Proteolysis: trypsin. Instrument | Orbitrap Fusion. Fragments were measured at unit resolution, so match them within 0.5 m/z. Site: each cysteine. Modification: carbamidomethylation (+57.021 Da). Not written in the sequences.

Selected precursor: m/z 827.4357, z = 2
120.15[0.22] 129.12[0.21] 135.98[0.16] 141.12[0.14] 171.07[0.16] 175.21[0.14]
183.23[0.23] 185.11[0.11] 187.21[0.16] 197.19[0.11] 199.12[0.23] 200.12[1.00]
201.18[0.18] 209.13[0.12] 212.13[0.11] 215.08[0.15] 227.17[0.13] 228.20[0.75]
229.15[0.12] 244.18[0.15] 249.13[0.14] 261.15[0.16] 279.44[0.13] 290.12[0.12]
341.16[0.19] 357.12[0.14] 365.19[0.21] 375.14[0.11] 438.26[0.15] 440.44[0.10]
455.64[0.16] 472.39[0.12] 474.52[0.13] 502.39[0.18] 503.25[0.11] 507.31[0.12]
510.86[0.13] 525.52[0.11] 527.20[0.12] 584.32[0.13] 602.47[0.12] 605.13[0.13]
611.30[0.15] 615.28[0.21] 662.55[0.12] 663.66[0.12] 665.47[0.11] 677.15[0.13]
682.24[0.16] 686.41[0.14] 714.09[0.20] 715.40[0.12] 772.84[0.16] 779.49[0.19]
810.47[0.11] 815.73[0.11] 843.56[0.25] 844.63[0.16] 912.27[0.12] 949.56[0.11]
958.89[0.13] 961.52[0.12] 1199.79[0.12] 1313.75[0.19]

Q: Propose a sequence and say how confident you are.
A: NILNENIDILHAM(ox)K
Confidence: firm

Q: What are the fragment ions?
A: 129.12 (y1-H2O+), 200.12 (a2+), 228.20 (b2+), 341.16 (b3+), 365.19 (y3+), 438.26 (b4-NH3+), 502.39 (y4+), 584.32 (b5+), 615.28 (y5+), 714.09 (y12++), 843.56 (y7+), 844.63 (y7+ iso1), 1199.79 (y10+), 1313.75 (y11+)

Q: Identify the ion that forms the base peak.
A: The signal at m/z 200.12 is annotated a2+: the first 2 residues (NI), charge 1+, minus CO.